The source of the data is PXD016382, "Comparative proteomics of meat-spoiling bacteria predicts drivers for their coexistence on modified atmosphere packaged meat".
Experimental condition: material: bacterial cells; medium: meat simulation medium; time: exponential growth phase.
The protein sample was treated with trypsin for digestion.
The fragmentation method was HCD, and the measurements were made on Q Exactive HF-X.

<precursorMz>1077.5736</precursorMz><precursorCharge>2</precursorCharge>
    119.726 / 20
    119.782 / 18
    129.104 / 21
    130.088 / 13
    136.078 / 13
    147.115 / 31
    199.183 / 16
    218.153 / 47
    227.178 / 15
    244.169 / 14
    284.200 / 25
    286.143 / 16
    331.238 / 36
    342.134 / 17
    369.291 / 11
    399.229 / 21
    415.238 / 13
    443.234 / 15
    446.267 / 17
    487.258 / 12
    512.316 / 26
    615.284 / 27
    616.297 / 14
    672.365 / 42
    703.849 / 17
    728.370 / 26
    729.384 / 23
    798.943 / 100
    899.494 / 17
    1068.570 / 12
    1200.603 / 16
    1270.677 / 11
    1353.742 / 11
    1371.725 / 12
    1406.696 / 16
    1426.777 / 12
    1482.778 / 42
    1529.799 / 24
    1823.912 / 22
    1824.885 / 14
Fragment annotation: y1 +K = 147.115 | y2 +A = 218.153 | y3 +I = 331.238 | y4 +D = 446.267 | y6 +PE = 672.365 | y11 = 1200.603 | y13 +LL = 1426.777 | y15^2 +GI = 798.943 | b4 = 443.234 | b6 +DG = 615.284 | b7 +I = 728.370 | b13 = 1353.742 | b14 +E = 1482.778 | b17 +PED = 1823.912 | y1-H2O = 129.104 | y1-NH3 = 130.088 | a4 = 415.238 | parent-H2O^2 = 1068.570 | IDG internal = 286.143 | PED internal = 342.134 | IDGI internal = 399.229
Call: [Gln->pyro-Glu]-QAFIDGILLGRGEEPEDIAK (confident)
Molecular formula: C96H152N24O32 | Precursor error: +14.9 ppm | Backbone bonds with an ion: 11 of 19 | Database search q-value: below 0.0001 | Order taken from the database: Q1-I4, G10-E13, P15-E16
Probable co-eluting peptide: IIGIDLGTTNSAVAVLEGGEPK, 2+, precursor 1077.60. Ions: b2 = 227.178 | y2 = 244.169 | b3 = 284.200 | y5 = 487.258 | b5 = 512.316 | y7 = 729.384 | y9 = 899.494 | y13 = 1270.677 | y14 = 1371.725 | y16 = 1529.799